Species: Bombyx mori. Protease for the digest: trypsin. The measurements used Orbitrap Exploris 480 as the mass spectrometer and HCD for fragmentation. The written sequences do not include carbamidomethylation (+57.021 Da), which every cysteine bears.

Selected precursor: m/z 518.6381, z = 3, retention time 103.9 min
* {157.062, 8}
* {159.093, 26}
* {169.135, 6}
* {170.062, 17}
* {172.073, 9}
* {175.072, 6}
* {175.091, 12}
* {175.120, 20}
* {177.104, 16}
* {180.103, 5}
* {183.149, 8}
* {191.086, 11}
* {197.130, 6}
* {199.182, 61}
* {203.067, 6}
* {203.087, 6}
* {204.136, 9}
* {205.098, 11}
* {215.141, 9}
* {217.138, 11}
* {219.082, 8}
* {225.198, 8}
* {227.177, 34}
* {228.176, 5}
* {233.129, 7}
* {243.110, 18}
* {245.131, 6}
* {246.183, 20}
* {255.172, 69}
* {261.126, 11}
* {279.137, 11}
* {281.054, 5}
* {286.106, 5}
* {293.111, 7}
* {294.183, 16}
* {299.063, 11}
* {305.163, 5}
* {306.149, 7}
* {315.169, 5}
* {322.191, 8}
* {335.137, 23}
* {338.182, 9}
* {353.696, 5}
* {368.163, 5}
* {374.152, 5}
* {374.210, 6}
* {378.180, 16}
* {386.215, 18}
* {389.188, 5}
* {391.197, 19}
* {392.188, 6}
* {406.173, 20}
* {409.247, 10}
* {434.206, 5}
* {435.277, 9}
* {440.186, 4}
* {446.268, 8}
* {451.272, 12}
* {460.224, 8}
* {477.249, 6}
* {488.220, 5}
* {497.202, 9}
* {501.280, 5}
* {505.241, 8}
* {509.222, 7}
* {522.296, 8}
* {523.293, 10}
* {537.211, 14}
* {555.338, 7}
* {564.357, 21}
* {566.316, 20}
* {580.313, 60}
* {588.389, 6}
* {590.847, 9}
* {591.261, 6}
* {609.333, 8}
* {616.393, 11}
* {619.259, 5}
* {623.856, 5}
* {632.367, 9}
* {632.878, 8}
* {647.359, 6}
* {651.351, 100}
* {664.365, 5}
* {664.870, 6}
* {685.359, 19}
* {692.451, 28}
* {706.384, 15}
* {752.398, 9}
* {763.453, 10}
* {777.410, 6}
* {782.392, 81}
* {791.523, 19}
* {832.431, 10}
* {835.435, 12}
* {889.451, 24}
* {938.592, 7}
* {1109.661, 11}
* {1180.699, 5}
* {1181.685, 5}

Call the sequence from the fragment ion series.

For the precursor at m/z 518.6381 in charge state 3+, the neutral mass is 1552.892 Da.

With water plus a proton (19.018) as the starting point, the y ladder from the C-terminus reads:
y1 175.120: +156.102 = R
y2 338.182: +163.062 = Y
y3 451.272: +113.090 = L/I
y4 564.357: +113.085 = L/I
y5 692.451: +128.094 = K
y6 791.523: +99.072 = V
y7 938.592: +147.069 = F
y9 1109.661: +171.069 = a gap, perhaps G + N
y10 1180.699: +71.038 = A
Spacing between the final y ion and MH+: 373.20 = an unread stretch

b ladder, starting at 1.007 for a proton, read from the N-terminus:
b2 227.177: +226.170 = a mass that would fit L/I + L/I
b3 374.210: +147.033 = M(+15.99)

That gives [226.170 Da]M[+15.9949]A[171.069 Da]FVKLLYR; these steps do not settle the rest. L is written for L/I.

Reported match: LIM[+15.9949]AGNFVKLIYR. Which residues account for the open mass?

226.170 Da is LI, whose residues add up to 226.168.
171.069 Da is GN, whose residues add up to 171.064.
Peptide mass: 1552.880 Da (calculated).

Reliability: very strong
Peak assignments:
- 199.182: a2
- 227.177: b2
- 692.451: y5
- 564.357: y4
- 175.120: y1
- 791.523: y6
- 451.272: y3
- 1109.661: y9
- 632.367: y11-CH4SO++
- 590.847: y10++
- 338.182: y2
- 555.338: y9++
- 938.592: y7
- 664.870: y11++ iso1
- 374.210: b3
- 664.365: y11++
- 1180.699: y10
Further peaks fit a co-eluting peptide: FGFYEVFK/2 at m/z 518.76, with b2 205.098, y2 294.183, y4 522.296, y5 685.359, y6 832.431, y7 889.451